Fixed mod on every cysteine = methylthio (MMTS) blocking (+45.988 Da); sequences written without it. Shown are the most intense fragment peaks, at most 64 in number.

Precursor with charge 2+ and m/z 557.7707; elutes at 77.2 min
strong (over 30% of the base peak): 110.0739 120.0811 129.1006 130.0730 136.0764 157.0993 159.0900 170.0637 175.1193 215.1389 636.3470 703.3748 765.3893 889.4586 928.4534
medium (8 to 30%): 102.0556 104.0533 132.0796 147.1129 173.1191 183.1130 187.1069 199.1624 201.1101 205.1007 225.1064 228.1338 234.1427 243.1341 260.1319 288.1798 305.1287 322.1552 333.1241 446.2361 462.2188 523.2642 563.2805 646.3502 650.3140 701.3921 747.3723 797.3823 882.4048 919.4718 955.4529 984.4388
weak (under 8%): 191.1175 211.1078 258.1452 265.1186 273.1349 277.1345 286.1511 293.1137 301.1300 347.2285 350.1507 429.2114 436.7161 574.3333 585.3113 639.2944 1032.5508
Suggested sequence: WYELGYQR
How sure: 99%
Other candidates: none close
PTMs: none
Molecular formula: C53H71N13O14
Matched intensity: 29%
Bonds covered: 5 of 7
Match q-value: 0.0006
Protein match: Aspartate beta-hydroxylase (ASPH, A0A8V0XMH1)
Protein positions: 555-562
Assignments: y1+ (175.1193), y4+ (523.2642), y5+ (636.3470), y6+ (765.3893), y7+ (928.4534), b2+ (350.1507), y2-NH3+ (286.1511), y6-H2O+ (747.3723), a2+ (322.1552), imm(E) (102.0556), imm(Y) (136.0764), imm(W) (159.0900)

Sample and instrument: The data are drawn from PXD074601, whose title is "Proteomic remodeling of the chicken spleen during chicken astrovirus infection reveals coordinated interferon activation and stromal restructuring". The sample was taken from Gallus gallus. Sample details: strain: specific-pathogen-free White Leghorn; material: spleen; time: 4 days post-infection. Digested with trypsin. The spectra were recorded on Q Exactive.